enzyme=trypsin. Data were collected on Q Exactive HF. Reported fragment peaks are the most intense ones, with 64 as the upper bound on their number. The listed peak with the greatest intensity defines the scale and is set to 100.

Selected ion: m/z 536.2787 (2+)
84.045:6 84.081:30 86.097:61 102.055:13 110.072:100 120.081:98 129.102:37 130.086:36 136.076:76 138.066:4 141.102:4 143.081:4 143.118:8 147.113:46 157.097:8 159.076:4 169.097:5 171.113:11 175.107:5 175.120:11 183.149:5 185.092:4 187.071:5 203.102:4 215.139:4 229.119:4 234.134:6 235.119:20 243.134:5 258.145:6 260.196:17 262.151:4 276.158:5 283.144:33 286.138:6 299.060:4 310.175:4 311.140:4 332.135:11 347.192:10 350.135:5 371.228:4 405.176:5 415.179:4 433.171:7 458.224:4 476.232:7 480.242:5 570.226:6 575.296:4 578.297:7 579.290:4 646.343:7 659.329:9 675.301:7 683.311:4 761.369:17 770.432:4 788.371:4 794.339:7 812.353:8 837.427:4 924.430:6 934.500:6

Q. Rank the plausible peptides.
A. HPDGYIEIK (0.85); or HPDGYIELK (0.10)
These differ only by I and L, which have the same mass.

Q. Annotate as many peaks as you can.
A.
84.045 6 immonium E-H2O
84.081 30 immonium K-NH3
86.097 61 immonium L/I
102.055 13 immonium E
110.072 100 immonium H
120.081 98 ?
129.102 37 y1-H2O+
130.086 36 y1-NH3+
136.076 76 immonium Y
138.066 4 ?
141.102 4 ?
143.081 4 ?
143.118 8 ?
147.113 46 y1+
157.097 8 ?
159.076 4 ?
169.097 5 ?
171.113 11 ?
175.107 5 ?
175.120 11 ?
183.149 5 ?
185.092 4 ?
187.071 5 ?
203.102 4 ?
215.139 4 internal-IE-CO
229.119 4 ?
234.134 6 ?
235.119 20 b2+
243.134 5 internal-IE
258.145 6 ?
260.196 17 y2+
262.151 4 ?
276.158 5 ?
283.144 33 ?
286.138 6 ?
299.060 4 ?
310.175 4 ?
311.140 4 ?
332.135 11 b3-H2O+
347.192 10 ?
350.135 5 ?
371.228 4 y3-H2O+
405.176 5 ?
415.179 4 ?
433.171 7 internal-PDGY
458.224 4 ?
476.232 7 ?
480.242 5 ?
570.226 6 b5+
575.296 4 ?
578.297 7 ?
579.290 4 ?
646.343 7 ?
659.329 9 ?
675.301 7 ?
683.311 4 b6+
761.369 17 ?
770.432 4 ?
788.371 4 ?
794.339 7 b7-H2O+
812.353 8 b7+
837.427 4 y7+
924.430 6 ?
934.500 6 y8+
Apparently also in the isolation window: FYDAVEAEK, charge 2, m/z 536.26; its peaks: b2+ (311.140); y3+ (347.192); y4+ (476.232); y7+ (761.369); y8+ (924.430)